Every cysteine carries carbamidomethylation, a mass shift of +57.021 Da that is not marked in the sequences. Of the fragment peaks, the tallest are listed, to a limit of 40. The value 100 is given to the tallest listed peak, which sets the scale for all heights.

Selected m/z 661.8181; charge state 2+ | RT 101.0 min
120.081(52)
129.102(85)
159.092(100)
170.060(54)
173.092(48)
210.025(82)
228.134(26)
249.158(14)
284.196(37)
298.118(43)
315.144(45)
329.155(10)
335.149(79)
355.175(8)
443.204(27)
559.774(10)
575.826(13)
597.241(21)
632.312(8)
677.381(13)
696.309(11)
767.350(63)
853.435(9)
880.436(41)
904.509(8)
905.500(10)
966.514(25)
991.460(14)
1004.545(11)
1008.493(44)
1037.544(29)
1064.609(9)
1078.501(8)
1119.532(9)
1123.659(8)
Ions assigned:
- 335.15: y2 +CR
- 597.24: y4 +FD
- 696.31: y5 +V
- 767.35: y6 +A
- 880.44: y7 +I
- 1008.49: y8 +Q
- 315.14: b2 +WQ
- 443.20: b3 +Q
- 991.46: y8-NH3
- 1119.53: y9-NH3
- 559.77: y9-H2O++
- 298.12: b2-NH3
- 284.20: int IAV
- 120.08: imm(F)
- 159.09: imm(W)
Peptide call: WQQIAVFDCR 99%
Chemical formula: C59H87N17O16S
Precursor mass error: -1.6 ppm
Explained intensity: 56%
Backbone bonds with an ion: 6 of 9
Order not shown by the fragments: W1-Q2, F7-D8, C9-R10

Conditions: The sample under study is from Caenorhabditis elegans. Conditions of this sample: material: whole worms; extract: tryptic digest of worm lysate. The protein sample was treated with trypsin for digestion. Acquisition was done on Q Exactive.